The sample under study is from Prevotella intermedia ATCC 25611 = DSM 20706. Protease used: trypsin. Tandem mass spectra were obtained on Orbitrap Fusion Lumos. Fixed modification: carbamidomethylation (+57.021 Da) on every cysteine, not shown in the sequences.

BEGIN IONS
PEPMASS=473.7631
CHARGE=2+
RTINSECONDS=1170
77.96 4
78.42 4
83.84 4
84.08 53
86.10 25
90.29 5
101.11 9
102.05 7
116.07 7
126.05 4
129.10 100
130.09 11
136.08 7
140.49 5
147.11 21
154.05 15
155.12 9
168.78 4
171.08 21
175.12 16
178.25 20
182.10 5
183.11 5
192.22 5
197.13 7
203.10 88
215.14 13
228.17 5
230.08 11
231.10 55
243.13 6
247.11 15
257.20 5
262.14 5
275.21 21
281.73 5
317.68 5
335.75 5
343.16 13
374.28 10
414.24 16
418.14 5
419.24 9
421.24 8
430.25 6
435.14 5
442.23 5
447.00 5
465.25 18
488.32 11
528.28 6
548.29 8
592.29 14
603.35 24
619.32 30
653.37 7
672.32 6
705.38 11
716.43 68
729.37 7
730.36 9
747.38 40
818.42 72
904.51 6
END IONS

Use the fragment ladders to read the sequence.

The precursor's neutral mass is 945.512 Da, given m/z 473.7631 and charge 2+.

Reading the y ions from the C-terminus, with water plus a proton (19.018) as the start:
y1 175.12: +156.10 = R
y3 419.24: +244.12 = a gap consistent with F + P, or L/I + M
y4 548.29: +129.05 = E
y5 619.32: +71.03 = A
y6 747.38: +128.06 = Q
y7 818.42: +71.04 = A
Delta (MH+ - last y): 128.10 = K

Reading, N- to C-terminus: KAQAE[244.12]R (unresolved stretches are given as masses).

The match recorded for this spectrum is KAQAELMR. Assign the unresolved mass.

LM accounts for the 244.12 gap (calc. 244.125).
Peptide mass: 945.507 Da (calculated).

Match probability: 0.90
Fragment matches:
| m/z | ion |
|---|---|
| 84.08 | immonium K-17 |
| 86.10 | immonium L/I |
| 101.11 | a1 |
| 102.05 | immonium E |
| 175.12 | y1 |
| 183.11 | b2-17 |
| 419.24 | y3 |
| 442.23 | int. QAEL |
| 465.25 | precursor-17^2 |
| 528.28 | b5 |
| 548.29 | y4 |
| 619.32 | y5 |
| 729.37 | y6-18 |
| 730.36 | y6-17 |
| 747.38 | y6 |
| 818.42 | y7 |